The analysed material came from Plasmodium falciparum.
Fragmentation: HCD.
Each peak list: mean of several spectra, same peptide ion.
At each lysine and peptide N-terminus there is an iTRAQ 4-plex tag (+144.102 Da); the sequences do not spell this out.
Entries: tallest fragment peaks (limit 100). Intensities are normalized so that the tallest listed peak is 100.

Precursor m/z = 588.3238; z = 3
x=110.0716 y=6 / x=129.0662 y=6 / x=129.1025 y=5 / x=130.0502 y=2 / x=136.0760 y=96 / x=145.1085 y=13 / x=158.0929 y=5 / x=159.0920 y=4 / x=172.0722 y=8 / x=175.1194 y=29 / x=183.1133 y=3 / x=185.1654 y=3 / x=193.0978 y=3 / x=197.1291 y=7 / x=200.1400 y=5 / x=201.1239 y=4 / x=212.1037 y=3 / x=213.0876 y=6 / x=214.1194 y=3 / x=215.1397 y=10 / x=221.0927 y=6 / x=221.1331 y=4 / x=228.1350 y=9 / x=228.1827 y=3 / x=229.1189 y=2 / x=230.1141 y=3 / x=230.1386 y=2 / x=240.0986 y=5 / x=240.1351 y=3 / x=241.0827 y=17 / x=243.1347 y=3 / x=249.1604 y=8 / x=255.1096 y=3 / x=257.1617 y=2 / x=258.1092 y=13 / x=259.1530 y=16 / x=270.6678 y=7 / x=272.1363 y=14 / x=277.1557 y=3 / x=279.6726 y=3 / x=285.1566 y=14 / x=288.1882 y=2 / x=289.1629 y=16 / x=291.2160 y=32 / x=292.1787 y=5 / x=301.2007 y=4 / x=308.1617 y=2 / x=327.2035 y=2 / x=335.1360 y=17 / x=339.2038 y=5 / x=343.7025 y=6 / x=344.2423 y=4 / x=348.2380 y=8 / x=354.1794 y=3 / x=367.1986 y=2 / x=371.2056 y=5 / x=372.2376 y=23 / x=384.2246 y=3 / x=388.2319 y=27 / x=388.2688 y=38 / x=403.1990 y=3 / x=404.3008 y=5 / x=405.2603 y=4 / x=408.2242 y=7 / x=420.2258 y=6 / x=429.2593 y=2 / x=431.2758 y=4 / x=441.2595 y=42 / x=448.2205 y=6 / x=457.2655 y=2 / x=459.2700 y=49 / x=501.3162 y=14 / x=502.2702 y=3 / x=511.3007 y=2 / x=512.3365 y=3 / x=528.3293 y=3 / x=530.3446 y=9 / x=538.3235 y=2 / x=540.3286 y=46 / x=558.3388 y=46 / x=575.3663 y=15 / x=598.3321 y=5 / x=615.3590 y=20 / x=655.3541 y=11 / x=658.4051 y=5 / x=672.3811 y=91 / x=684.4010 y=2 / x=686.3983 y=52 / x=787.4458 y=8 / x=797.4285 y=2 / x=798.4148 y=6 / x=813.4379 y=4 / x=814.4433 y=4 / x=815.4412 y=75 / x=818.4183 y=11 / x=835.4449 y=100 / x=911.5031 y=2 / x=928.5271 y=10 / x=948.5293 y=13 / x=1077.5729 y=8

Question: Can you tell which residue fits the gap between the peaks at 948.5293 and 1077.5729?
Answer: The distance between the peaks is 129.0436, which fits the residue mass of glutamate (E), 129.0426.

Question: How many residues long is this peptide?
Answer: The peptide has 14 residues.

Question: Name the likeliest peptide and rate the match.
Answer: NLSVQEIYGNLVNR (almost certain, 99%)

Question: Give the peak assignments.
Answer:
* 835.4449 = y7
* 136.0760 = immonium Y
* 672.3811 = y6
* 815.4412 = b6
* 686.3983 = b5
* 459.2700 = b3
* 540.3286 = b4-H2O
* 558.3388 = b4
* 441.2595 = b3-H2O
* 175.1194 = y1
* 388.2319 = y3
* 372.2376 = b2
* 615.3590 = y5
* 335.1360 = int YGN
* 259.1530 = b1
* 289.1629 = y2
* 501.3162 = y4
* 285.1566 = int GNL
* 272.1363 = y2-NH3
* 948.5293 = y8
* 145.1085 = whole tag
* 258.1092 = int QE
* 818.4183 = y7-NH3
* 655.3541 = y6-NH3
* 215.1397 = int EI-CO
* 928.5271 = b7
* 530.3446 = a4
* 228.1350 = int VQ
* 1077.5729 = y9
* 787.4458 = a6
* 172.0722 = int GN
* 249.1604 = int IY-CO
* 448.2205 = int IYGN
* 798.4148 = b6-NH3
* 221.0927 = int YG
* 200.1400 = int VQ-CO
* 371.2056 = y3-NH3
* 158.0929 = y1-NH3
* 598.3321 = y5-NH3
* 658.4051 = a5
* 240.0986 = int QE-H2O
* 431.2758 = a3
* 344.2423 = a2
* 201.1239 = int LS
* 502.2702 = y13+++
* 243.1347 = int EI
* 384.2246 = int GNLV
* 230.1141 = int QE-CO
* 183.1133 = int LS-H2O
* 214.1194 = int VN
* 277.1557 = int IY
* 193.0978 = int YG-CO
* 327.2035 = int NLV
* 797.4285 = b6-H2O
* 911.5031 = b7-NH3